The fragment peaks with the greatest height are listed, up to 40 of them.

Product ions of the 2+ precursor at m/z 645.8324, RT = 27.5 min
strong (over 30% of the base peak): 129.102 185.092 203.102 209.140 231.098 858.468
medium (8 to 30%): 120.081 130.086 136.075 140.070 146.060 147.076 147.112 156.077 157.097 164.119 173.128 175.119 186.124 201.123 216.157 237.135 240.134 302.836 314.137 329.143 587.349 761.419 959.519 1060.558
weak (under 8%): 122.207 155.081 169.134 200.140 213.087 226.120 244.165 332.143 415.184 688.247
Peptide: TETTPSSPTITR [99%]
Formula: C53H91N15O22
Calculated mass: 1289.6463 Da
Mass error: +3.0 ppm
Matched intensity: 49%
Bonds covered: 6 of 11
Termini: one end was not made by the enzyme
Order not fixed by the main ion series: T1-E2, P8-T11
What each peak is:
int. PS-CO: 157.10
y1: 175.12
int. PS: 185.09
a2: 203.10
b2-H2O: 213.09
b2: 231.10
b3-H2O: 314.14
b3: 332.14
b4-H2O: 415.18
y5: 587.35
y7: 761.42
y8: 858.47
y9: 959.52
y10: 1060.56

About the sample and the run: Trypsin shaving of the conidial surface of four Aspergillus species (A. fumigatus, A. fischeri, A. oerlinghausenensis, A. lentulus) in resting and swollen (4 h germinated) conidia. The aim is to find surface proteins unique to A. fumigatus. Three biological replicates per species. Digestion protease: trypsin. Instrument of acquisition: Q Exactive HF.